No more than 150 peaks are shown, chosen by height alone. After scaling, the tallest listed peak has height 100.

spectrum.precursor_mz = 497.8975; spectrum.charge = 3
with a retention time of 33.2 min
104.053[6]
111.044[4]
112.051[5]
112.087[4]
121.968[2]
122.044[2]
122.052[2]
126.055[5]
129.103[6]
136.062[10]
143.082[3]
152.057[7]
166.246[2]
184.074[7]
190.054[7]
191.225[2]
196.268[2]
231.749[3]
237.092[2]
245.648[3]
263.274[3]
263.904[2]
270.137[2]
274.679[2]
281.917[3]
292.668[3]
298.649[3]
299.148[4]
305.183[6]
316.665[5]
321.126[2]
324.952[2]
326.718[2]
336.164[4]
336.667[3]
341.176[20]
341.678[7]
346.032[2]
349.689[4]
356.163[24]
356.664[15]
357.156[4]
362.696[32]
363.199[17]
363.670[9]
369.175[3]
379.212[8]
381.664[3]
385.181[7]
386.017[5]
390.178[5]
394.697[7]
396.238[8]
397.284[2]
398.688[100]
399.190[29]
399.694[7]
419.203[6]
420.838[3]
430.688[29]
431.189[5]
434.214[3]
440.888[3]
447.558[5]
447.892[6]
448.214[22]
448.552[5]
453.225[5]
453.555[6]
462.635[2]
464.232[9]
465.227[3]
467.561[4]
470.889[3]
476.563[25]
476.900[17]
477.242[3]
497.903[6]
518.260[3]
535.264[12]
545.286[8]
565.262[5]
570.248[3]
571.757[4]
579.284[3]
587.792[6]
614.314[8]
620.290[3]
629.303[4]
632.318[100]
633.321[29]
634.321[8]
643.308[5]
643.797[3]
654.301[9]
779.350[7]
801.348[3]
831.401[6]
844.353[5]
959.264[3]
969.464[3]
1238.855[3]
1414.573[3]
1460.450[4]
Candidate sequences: {"[Acetyl]-M[Oxidation]QRRDDPAARMS": 0.99}
Modified residues: acetylation on the N-terminus and oxidation on M1 | Elemental formula: C57H98N22O21S2 | Share of listed intensity explained: 35% | Cleavages seen: 6 of 11 | Protein match: KH domain-containing, RNA-binding, signal transduction-associated protein 1 (KHDRBS1, Q07666) | Protein positions: 1-12 | Species: Homo sapiens | Neutral mass: 1490.671 Da | Order not fixed by the main ion series: R3-D6, A9-R10, M11-S12
Explained peaks: 237.092 y2, 464.232 y4, 535.264 y5, 632.318 y6, 316.665 y6²⁺, 587.792 y10²⁺, 190.054 b1, 430.688 b6²⁺, 614.314 y6-H2O, 844.353 y8-H2O, 579.284 y10-NH3²⁺, 643.308 y11-NH3²⁺, 476.563 p-CH4SO³⁺, 497.903 p³⁺, 396.238 internal PAAR, 104.053 Imm-M, 112.087 Imm-R-NH3, 431.189 b6²⁺ M+1, 476.900 p-CH4SO³⁺ M+1, 633.321 y6 M+1, 634.321 y6 M+2

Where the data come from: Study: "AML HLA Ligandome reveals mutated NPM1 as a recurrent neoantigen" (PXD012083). Biological source: Homo sapiens. Experimental condition: material: peripheral blood mononuclear cells; clinical group: acute myeloid leukemia; extract: HLA-bound peptides (immunoprecipitation). Enzyme: none (no digestion step). Fragmentation mode: HCD.